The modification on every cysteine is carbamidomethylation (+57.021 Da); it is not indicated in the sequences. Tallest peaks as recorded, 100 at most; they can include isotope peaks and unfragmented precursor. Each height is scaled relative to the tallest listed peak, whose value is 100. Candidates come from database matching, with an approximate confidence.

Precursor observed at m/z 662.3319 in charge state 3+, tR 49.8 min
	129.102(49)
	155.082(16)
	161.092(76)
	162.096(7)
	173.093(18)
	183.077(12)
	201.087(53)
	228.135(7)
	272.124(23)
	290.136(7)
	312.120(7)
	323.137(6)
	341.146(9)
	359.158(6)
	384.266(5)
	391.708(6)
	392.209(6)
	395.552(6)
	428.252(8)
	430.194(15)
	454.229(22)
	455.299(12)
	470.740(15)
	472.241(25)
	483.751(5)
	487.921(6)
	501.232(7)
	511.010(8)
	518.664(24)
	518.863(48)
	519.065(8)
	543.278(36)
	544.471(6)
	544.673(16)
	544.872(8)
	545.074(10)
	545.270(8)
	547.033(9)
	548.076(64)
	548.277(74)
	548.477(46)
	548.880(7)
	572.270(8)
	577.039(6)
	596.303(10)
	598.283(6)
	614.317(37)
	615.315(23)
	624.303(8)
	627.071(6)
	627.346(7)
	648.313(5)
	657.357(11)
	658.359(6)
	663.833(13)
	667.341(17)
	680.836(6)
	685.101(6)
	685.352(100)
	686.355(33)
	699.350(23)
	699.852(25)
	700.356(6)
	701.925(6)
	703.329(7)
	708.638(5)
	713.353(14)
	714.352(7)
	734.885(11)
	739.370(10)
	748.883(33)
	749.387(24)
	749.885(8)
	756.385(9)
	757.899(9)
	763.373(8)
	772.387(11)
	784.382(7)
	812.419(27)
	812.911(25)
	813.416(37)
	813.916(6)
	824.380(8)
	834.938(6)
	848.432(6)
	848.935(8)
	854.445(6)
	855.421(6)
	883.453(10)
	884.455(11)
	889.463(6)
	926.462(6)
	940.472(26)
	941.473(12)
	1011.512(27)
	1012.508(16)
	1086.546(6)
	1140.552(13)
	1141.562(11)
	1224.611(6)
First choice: DDKLAAAPASEKEAVQAEAA
Probability: 99%
Molecular formula: C83H137N23O33; Calculated monoisotopic mass: 1983.9749 Da; Precursor mass error: -0.5 ppm; Cleavages seen: 11 of 19; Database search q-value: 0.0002; Observed mass: 1983.974 Da; Residues the ladder does not order: D1-K3, A9-S10, E11-A14, Q16-A17
Explained peaks:
  161.09 y2
  290.14 y3
  359.16 b3
  472.24 b4
  543.28 b5
  614.32 b6
  685.35 b7
  391.71 b8++
  940.47 b10
  470.74 b10++
  699.35 b14++
  748.88 b15++
  848.43 b17++
  272.12 y3-H2O
  713.35 y15-NH3++
  341.15 b3-H2O
  454.23 b4-H2O
  596.30 b6-H2O
  667.34 b7-H2O
  657.36 a7
  428.25 internal DKLA
  162.10 y2 isotope
  615.32 b6 isotope
  658.36 a7 isotope
  686.36 b7 isotope
  699.85 b14++ isotope
  700.36 b14++ 2nd isotope
  749.39 b15++ isotope
  749.89 b15++ 2nd isotope
  848.94 b17++ isotope
  941.47 b10 isotope

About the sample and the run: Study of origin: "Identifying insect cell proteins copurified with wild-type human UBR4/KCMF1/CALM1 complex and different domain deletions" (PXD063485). The sample was taken from Trichoplusia ni. Conditions of this sample: strain: High Five cells; material: purified recombinant human UBR4/KCMF1/CALM1 complex with copurified insect proteins; extract: HisTrap affinity and size-exclusion purification. Protein cleavage by Asp-N. The spectra come from Orbitrap Exploris 480, and fragmentation was by HCD.